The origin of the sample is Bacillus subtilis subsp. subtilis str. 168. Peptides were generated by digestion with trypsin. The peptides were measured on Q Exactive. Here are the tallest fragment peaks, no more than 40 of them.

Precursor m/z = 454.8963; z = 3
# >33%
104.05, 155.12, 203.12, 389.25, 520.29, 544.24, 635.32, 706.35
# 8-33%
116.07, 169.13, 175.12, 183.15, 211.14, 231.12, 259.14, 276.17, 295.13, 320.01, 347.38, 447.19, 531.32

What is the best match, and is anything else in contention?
{"VMTDPIADMLTR": 0.99}

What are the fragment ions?
520.29 = y(4); 706.35 = y(6); 203.12 = a(2); 635.32 = y(5); 544.24 = b(5); 389.25 = y(3); 104.05 = imm(M); 231.12 = b(2); 175.12 = y(1); 447.19 = b(4); 276.17 = y(2); 183.15 = internal PI-28; 259.14 = y(2)-17; 211.14 = internal PI

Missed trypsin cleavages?
Missed sites: 0.

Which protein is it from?
Small ribosomal subunit protein uS8 (rpsH, P12879), residues 2 to 13.